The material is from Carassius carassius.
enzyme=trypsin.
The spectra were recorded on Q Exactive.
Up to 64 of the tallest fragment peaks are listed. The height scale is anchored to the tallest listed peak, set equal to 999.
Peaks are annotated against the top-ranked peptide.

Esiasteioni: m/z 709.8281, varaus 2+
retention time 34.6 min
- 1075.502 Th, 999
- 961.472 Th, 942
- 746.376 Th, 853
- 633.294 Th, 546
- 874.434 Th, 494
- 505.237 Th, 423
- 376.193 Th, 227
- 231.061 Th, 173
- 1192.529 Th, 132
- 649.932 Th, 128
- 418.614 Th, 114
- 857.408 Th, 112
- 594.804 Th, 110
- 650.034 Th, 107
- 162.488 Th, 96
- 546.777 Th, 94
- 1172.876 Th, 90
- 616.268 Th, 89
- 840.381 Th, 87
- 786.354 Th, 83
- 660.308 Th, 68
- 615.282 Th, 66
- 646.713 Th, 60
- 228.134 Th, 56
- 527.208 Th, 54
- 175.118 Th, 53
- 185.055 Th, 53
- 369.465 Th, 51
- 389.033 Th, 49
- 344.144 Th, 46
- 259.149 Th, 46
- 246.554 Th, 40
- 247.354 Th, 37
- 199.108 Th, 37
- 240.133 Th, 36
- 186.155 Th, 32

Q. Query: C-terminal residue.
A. Arginine, symbol R.

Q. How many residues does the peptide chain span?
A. Residues: 12.

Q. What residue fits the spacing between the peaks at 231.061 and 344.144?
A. The interval measures 113.083 and matches leucine or isoleucine (L/I), residue mass 113.084.

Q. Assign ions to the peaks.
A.
175.118,y1 +R
376.193,y3 +SN
505.237,y4 +E
633.294,y5 +Q
746.376,y6 +L
874.434,y7 +Q
961.472,y8 +S
1075.502,y9 +N
594.804,y10++ +L
231.061,b2 +DD
344.144,b3 +L
786.354,b7
615.282,y5-H2O
616.268,y5-NH3
857.408,y7-NH3
527.208,b5-H2O
228.134,internal-LN

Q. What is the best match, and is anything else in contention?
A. DDLNSQLQESNR
Confidence: 99%
Competing matches: -

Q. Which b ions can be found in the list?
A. b2, b3 and b7.

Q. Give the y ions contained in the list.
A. y1, y3, y4, y5, y6, y7, y8, y9 and y10.